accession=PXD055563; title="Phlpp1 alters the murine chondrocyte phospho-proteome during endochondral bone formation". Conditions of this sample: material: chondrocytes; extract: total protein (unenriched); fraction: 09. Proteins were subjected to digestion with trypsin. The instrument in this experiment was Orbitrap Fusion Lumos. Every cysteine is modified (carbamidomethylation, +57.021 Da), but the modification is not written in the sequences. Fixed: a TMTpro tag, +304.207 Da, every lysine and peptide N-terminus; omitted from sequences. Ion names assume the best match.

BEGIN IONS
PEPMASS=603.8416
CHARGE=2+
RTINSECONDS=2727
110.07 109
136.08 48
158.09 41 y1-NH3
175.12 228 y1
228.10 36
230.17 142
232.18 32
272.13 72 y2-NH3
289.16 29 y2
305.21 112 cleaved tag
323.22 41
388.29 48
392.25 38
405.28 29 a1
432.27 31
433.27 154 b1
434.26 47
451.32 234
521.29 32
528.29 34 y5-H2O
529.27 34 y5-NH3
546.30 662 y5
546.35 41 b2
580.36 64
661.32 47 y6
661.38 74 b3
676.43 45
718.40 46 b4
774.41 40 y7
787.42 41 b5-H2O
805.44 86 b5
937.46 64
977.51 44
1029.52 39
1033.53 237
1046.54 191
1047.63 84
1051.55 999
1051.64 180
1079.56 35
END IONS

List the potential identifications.
QIDGSLNR
P(correct): 0.99

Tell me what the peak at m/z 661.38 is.
The signal at m/z 661.38 corresponds to b3, namely the first 3 residues (QID), charge 1+.

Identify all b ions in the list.
b1, b2, b3, b4 and b5.

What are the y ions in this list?
y1, y2, y5, y6 and y7.

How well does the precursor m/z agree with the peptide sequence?
The error is -0.2 ppm relative to the theoretical m/z of 603.8417.